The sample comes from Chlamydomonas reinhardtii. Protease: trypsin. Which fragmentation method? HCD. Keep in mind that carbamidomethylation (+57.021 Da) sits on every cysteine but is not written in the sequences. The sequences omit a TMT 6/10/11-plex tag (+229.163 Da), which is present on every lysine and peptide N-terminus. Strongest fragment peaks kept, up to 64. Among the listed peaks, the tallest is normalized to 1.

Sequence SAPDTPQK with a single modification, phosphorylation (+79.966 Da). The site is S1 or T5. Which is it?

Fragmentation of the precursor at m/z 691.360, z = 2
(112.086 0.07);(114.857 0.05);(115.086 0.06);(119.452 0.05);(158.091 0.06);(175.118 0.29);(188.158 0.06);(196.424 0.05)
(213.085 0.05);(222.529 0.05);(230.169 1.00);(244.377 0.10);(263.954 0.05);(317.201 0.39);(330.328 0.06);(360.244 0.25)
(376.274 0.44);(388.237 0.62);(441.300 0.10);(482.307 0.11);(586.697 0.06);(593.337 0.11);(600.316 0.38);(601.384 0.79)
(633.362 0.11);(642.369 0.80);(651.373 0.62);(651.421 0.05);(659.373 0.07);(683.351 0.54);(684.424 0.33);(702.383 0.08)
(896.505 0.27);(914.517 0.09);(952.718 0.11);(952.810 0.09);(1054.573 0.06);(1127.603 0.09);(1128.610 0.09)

Site = T5; peptide = SAPDT(ph)PQK. Ion(s) b1 at 317.201, b2 at 388.237 and b4 at 600.316: match for T5, no match for S1.

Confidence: high
Annotated peaks:
tag ion: 230.169
precursor-H3PO4++: 642.369
y3: 601.384
b2: 388.237
b5-H3PO4: 683.351
y1: 376.274
b1: 317.201
b4: 600.316
y4-H3PO4: 684.424
y6-H3PO4: 896.505
a2: 360.244
internal PD: 213.085